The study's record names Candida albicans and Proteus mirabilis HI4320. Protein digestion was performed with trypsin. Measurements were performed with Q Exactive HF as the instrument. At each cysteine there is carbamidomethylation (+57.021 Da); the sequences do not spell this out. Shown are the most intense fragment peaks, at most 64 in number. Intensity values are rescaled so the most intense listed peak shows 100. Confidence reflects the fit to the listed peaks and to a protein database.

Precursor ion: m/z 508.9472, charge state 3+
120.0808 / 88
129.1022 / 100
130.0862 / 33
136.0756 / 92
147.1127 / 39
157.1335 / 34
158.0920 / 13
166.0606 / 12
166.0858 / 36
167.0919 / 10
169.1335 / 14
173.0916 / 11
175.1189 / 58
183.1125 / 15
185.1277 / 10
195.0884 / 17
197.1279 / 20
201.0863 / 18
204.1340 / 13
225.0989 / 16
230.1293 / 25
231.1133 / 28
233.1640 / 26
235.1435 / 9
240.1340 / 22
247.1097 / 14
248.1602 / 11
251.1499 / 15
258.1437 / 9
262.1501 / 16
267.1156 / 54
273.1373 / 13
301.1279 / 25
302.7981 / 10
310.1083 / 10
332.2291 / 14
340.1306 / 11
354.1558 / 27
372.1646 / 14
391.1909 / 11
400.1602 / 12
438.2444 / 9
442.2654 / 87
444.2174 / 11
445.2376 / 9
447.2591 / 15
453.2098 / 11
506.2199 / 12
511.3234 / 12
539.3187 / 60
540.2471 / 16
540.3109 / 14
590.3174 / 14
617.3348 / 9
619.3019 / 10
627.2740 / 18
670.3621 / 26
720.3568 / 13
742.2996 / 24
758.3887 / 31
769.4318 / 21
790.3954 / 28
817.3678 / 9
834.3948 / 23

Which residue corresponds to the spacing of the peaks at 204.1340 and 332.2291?
With a residue mass of 128.0950, lysine (K) matches the gap of 128.0951.

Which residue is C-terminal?
Lysine [K].

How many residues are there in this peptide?
14 amino acid residues.

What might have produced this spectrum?
KAELPPVAEEEKGK
Probability correct: 0.99

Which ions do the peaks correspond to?
  129.1022 y1-H2O
  130.0862 y1-NH3
  147.1127 y1
  183.1125 b2-NH3
  204.1340 y2
  332.2291 y3
  442.2654 b4
  445.2376 y8++
  511.3234 a5
  539.3187 b5
  590.3174 y5
  790.3954 y7
Probably mixed in: AINTIDESR/2 at m/z 509.76, with y1 175.1189, b2 185.1277, y2 262.1501, y3 391.1909, y4 506.2199, y5 619.3019, y6 720.3568, y7 834.3948